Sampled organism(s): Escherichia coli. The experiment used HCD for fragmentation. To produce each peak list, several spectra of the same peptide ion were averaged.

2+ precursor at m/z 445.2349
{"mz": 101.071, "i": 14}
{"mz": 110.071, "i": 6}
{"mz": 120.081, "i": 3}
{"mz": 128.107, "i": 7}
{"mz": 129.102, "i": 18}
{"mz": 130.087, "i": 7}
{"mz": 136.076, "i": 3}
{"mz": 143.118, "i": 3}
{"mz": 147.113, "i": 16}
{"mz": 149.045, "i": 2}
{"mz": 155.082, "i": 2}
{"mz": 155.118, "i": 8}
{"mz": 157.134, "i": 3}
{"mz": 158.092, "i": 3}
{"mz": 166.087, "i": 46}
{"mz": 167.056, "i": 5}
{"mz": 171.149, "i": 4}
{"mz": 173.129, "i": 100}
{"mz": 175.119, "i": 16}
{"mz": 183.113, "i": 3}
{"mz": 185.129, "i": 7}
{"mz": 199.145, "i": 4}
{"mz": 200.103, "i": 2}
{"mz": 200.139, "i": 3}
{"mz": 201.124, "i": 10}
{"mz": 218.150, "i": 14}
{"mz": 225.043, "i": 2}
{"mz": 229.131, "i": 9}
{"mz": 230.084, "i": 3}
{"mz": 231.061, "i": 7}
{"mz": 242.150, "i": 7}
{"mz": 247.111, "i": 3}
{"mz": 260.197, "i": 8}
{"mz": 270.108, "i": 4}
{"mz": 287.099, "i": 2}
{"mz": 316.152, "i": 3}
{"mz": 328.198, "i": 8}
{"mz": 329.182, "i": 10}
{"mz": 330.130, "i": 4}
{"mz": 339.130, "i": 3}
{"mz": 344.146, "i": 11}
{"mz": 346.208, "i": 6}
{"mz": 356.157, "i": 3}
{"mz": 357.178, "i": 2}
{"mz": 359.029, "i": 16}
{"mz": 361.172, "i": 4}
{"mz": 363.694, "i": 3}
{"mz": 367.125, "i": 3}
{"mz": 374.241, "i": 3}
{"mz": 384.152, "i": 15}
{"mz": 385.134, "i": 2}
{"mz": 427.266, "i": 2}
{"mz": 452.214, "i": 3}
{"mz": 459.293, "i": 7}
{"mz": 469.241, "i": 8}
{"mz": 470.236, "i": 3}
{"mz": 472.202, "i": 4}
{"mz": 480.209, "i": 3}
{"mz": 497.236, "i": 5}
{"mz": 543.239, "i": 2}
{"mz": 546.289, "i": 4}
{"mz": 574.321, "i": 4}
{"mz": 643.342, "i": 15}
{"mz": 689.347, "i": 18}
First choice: TVDDLQAK - 99%
Modifications: none | Monoisotopic mass: 888.4553 Da | Matched intensity: 49% | Cleavages seen: 6 of 7 | Protein: Transcription termination/antitermination protein NusA (nusA, P0AFF6) | Species: Escherichia coli
Annotated peaks: 173.129: a2; 689.347: y6; 129.102: y1-H2O; 147.113: y1; 101.071: imm Q; 218.150: y2; 344.146: internal DDL; 329.182: y3-NH3; 201.124: b2; 328.198: y3-H2O; 130.087: y1-NH3; 459.293: y4; 346.208: y3; 574.321: y5; 472.202: internal DDLQ; 330.130: internal VDD; 316.152: b3; 200.139: y2-H2O; 183.113: b2-H2O; 357.178: internal DLQ